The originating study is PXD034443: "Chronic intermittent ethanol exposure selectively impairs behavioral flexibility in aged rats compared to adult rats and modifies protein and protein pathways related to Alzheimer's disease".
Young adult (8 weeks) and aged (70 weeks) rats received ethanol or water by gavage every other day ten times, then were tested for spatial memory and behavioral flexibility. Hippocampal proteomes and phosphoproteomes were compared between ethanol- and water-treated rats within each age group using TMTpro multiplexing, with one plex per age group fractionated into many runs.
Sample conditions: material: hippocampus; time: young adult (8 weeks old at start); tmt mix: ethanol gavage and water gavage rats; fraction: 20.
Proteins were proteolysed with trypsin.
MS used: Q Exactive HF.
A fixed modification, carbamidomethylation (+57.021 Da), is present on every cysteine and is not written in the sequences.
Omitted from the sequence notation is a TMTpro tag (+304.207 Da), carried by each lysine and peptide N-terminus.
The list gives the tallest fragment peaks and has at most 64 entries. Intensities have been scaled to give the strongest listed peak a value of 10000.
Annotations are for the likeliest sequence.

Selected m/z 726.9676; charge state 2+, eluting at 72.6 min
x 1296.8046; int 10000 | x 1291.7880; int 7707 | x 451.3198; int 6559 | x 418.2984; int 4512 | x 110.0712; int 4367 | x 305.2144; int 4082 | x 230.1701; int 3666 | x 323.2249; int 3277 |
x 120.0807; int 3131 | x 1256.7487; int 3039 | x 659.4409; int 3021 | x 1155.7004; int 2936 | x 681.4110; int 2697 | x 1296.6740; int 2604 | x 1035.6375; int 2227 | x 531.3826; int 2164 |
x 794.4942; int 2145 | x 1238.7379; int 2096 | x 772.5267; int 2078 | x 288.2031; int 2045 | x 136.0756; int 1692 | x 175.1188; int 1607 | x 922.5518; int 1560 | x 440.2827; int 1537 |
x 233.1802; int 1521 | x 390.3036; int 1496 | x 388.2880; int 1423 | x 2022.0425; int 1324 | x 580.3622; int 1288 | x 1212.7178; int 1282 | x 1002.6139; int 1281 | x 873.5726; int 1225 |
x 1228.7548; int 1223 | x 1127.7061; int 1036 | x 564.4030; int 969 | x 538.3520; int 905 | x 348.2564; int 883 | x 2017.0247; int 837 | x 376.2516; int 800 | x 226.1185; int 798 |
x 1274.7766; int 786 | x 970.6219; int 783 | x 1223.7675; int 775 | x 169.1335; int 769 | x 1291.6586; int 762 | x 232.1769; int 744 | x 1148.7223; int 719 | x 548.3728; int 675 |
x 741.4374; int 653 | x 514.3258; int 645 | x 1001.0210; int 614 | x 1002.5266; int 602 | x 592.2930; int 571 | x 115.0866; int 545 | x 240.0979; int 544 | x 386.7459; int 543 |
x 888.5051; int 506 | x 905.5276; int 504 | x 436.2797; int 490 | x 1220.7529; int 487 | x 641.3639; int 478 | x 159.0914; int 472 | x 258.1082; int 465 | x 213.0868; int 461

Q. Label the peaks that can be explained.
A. 451.3198 -> y1; 580.3622 -> y2; 681.4110 -> y3; 794.4942 -> y4; 922.5518 -> y5; 1035.6375 -> y6; 418.2984 -> b1; 531.3826 -> b2; 659.4409 -> b3; 772.5267 -> b4; 873.5726 -> b5; 1002.6139 -> b6; 905.5276 -> y5-17; 390.3036 -> a1; 305.2144 -> whole tag

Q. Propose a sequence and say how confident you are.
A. LLQLTEK, 0.99

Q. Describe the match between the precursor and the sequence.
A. The theoretical m/z is 726.9677, which gives an error of -0.1 ppm.

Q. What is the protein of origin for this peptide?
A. Spectrin beta chain (Sptbn1, A6JQC5), residues 1992 to 1998.

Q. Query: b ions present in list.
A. b1, b2, b3, b4, b5 and b6.

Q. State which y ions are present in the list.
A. y1, y2, y3, y4, y5 and y6.